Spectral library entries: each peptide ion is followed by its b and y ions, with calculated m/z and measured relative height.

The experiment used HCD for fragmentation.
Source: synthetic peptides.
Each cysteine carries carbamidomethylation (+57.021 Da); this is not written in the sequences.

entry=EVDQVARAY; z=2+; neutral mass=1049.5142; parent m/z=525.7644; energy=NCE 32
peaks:
[921.479, 3] y(8)
[869.448, 1] b(8)
[822.410, 96] y(7)
[798.410, 3] b(7)
[707.383, 39] y(6)
[579.325, 70] y(5)
[480.257, 100] y(4)
[472.204, 3] b(4)
[409.219, 22] y(3)
[253.118, 6] y(2)
[229.118, 10] b(2)
[182.081, 15] y(1)

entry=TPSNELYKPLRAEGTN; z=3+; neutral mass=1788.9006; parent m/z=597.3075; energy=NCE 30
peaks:
[1148.606, 7] y(10)
[985.543, 10] y(9)
[933.468, 3] b(8)
[857.448, 100] y(8)
[844.934, 55] y(15)^2
[829.431, 21] b(15)^2
[805.373, 7] b(7)
[796.407, 96] y(14)^2
[778.907, 23] b(14)^2
[760.395, 5] y(7)
[752.891, 16] y(13)^2
[750.396, 4] b(13)^2
[695.870, 7] y(12)^2
[650.356, 1] b(11)^2
[647.311, 4] y(6)
[642.309, 12] b(6)
[631.349, 10] y(11)^2
[574.807, 4] y(10)^2
[529.225, 12] b(5)
[493.275, 8] y(9)^2
[429.227, 32] y(8)^2
[400.183, 4] b(4)
[291.130, 1] y(3)
[286.140, 3] b(3)
[234.108, 5] y(2)
[199.108, 26] b(2)
[133.061, 59] y(1)

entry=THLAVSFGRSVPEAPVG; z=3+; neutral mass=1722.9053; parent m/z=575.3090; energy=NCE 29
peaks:
[1155.627, 27] b(11)
[1056.558, 2] b(10)
[969.526, 1] b(9)
[726.883, 100] b(14)^2
[691.365, 73] b(13)^2
[626.844, 5] b(12)^2
[609.336, 3] b(6)
[578.317, 36] b(11)^2
[528.783, 9] b(10)^2
[522.303, 13] b(5)
[485.267, 2] b(9)^2
[423.235, 14] b(4)
[352.198, 24] b(3)
[343.198, 4] y(4)
[272.160, 56] y(3)
[239.114, 36] b(2)
[175.108, 4] y(2)

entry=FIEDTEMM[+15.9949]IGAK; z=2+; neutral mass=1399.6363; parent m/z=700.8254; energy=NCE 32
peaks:
[1253.575, 5] y(11)
[1140.491, 100] y(10)
[1011.449, 41] y(9)
[896.422, 30] y(8)
[795.374, 17] y(7)
[666.331, 27] y(6)
[535.291, 15] y(5)
[505.229, 5] b(4)
[448.714, 1] y(8)^2
[390.202, 8] b(3)
[388.255, 26] y(4)
[275.171, 31] y(3)
[261.160, 60] b(2)
[218.150, 6] y(2)
[147.113, 15] y(1)

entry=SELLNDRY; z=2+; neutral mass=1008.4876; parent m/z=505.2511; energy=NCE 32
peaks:
[922.463, 4] y(7)
[828.421, 3] b(7)
[793.420, 95] y(6)
[680.336, 100] y(5)
[567.252, 81] y(4)
[453.209, 10] y(3)
[338.182, 18] y(2)
[330.166, 23] b(3)
[217.082, 86] b(2)
[182.081, 38] y(1)

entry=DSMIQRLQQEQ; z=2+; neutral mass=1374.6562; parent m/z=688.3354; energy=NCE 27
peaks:
[1229.594, 29] b(10)
[1173.604, 3] y(9)
[1100.552, 20] b(9)
[1042.564, 16] y(8)
[972.493, 29] b(8)
[929.480, 22] y(7)
[844.435, 16] b(7)
[731.350, 10] b(6)
[645.320, 2] y(5)
[615.301, 11] b(10)^2
[587.306, 4] y(9)^2
[550.779, 7] b(9)^2
[532.236, 5] y(4)
[521.786, 6] y(8)^2
[447.191, 7] b(4)
[404.178, 12] y(3)
[334.107, 14] b(3)
[276.119, 9] y(2)
[203.066, 18] b(2)
[147.076, 100] y(1)

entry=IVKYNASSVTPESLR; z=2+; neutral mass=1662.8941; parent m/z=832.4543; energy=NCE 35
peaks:
[1451.749, 19] y(13)
[1323.654, 96] y(12)
[1160.591, 100] y(11)
[1046.548, 57] y(10)
[975.511, 84] y(9)
[888.479, 44] y(8)
[801.446, 21] y(7)
[776.430, 3] b(7)
[775.912, 3] y(14)^2
[726.378, 37] y(13)^2
[702.378, 34] y(6)
[689.398, 3] b(6)
[618.361, 5] b(5)
[601.330, 52] y(5)
[504.318, 29] b(4)
[488.259, 1] y(9)^2
[401.227, 4] y(7)^2
[375.235, 27] y(3)
[341.255, 6] b(3)
[288.203, 5] y(2)
[213.160, 18] b(2)
[175.119, 26] y(1)

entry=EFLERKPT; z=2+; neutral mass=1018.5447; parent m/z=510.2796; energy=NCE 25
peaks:
[890.509, 2] y(7)
[803.441, 30] b(6)
[743.441, 41] y(6)
[675.346, 3] b(5)
[630.357, 24] y(5)
[519.245, 4] b(4)
[450.751, 40] b(7)^2
[445.758, 64] y(7)^2
[402.224, 2] b(6)^2
[390.202, 6] b(3)
[372.224, 32] y(6)^2
[345.213, 7] y(3)
[315.682, 3] y(5)^2
[277.118, 47] b(2)
[251.161, 4] y(4)^2
[217.118, 100] y(2)
[120.066, 1] y(1)

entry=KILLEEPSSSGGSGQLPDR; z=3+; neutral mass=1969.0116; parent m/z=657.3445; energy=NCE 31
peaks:
[1470.743, 2] b(15)
[1342.685, 2] b(14)
[1285.663, 2] b(13)
[1244.587, 3] y(13)
[1198.631, 5] b(12)
[1147.534, 7] y(12)
[1141.610, 4] b(11)
[1084.589, 6] b(10)
[1060.502, 12] y(11)
[997.556, 8] b(9)
[973.470, 23] y(10)
[910.524, 14] b(8)
[886.438, 55] y(9)
[829.416, 34] y(8)
[823.492, 3] b(7)
[772.395, 26] y(7)
[735.875, 2] b(15)^2
[726.440, 56] b(6)
[687.318, 1] y(14)^2
[685.363, 56] y(6)
[671.846, 1] b(14)^2
[643.335, 3] b(13)^2
[628.341, 16] y(5)
[622.797, 16] y(13)^2
[599.819, 2] b(12)^2
[597.397, 20] b(5)
[500.283, 44] y(4)
[487.239, 3] y(10)^2
[468.354, 11] b(4)
[455.766, 2] b(8)^2
[443.723, 1] y(9)^2
[415.212, 3] y(8)^2
[412.250, 1] b(7)^2
[387.199, 100] y(3)
[386.701, 2] y(7)^2
[363.723, 1] b(6)^2
[355.270, 11] b(3)
[314.674, 1] y(5)^2
[290.146, 4] y(2)
[250.645, 1] y(4)^2
[242.186, 3] b(2)
[194.103, 3] y(3)^2
[175.119, 24] y(1)

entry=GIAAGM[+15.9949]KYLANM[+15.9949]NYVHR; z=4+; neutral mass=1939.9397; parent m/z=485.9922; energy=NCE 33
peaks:
[1296.615, 4] y(10)
[1133.552, 4] y(9)
[1020.468, 15] y(8)
[949.431, 13] y(7)
[835.388, 13] y(6)
[815.392, 3] b(15)^2
[814.887, 8] y(13)^2
[712.859, 12] y(11)^2
[688.353, 81] y(5)
[648.811, 12] y(10)^2
[645.339, 3] b(7)
[574.310, 69] y(4)
[567.280, 18] y(9)^2
[510.738, 15] y(8)^2
[475.219, 19] y(7)^2
[418.198, 12] y(6)^2
[411.246, 100] y(3)
[344.680, 2] y(5)^2
[313.187, 10] b(4)
[312.178, 73] y(2)
[287.658, 3] y(4)^2
[242.150, 25] b(3)
[206.127, 3] y(3)^2
[175.119, 64] y(1)
[171.113, 75] b(2)
[156.593, 4] y(2)^2